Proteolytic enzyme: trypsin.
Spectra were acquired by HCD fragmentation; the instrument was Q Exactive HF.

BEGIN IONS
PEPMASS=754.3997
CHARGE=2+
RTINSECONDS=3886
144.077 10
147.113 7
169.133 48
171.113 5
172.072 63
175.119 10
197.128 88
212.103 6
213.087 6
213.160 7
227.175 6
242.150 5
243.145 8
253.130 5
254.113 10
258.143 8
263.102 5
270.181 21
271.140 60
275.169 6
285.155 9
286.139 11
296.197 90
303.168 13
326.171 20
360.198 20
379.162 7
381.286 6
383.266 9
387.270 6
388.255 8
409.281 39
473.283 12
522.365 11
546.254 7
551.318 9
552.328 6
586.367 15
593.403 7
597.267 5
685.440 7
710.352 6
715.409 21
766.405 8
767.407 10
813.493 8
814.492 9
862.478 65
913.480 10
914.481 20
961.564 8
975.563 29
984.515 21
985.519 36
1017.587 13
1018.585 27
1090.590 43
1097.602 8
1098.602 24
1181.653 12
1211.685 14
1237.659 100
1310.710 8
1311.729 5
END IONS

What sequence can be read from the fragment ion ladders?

Precursor neutral mass is 1506.785 Da (m/z 754.3997, charge state 2+).

y ladder from the C-terminus, baseline water + proton = 19.018:
y1 175.119: +156.101 = R
y? 360.198: +185.079 = maybe A + N, or G + Q; order not shown
y? 473.283: +113.085 = L/I
y? 586.367: +113.084 = L/I
y? 715.409: +129.042 = E
y? 862.478: +147.069 = F
y? 975.563: +113.085 = L/I
y? 1090.590: +115.027 = D
y? 1237.659: +147.069 = F
Final y -> MH+: 270.13 = maybe N + R; order not shown

From the N-terminus, the b series, with one proton (1.007) as its origin:
b2 172.072: +171.065 = maybe G + N; order not shown
b3 271.140: +99.068 = V

The steps fix [171.065]VFDLFELL[185.079]R, where a mass stands for residues that they leave open. Any L could be I.

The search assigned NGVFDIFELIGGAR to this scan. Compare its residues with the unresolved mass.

- NG: calculated 171.064, observed 171.065
- GGA: calculated 185.080, observed 185.079
Peptide mass: 1506.783 Da (calculated).

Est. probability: 99%
Annotation:
144.077: a2
172.072: b2
175.119: y1
243.145: a3
253.130: b3-H2O
254.113: b3-NH3
271.140: b3
360.198: y4
473.283: y5
586.367: y6
715.409: y7
862.478: y8
975.563: y9
1090.590: y10
1237.659: y11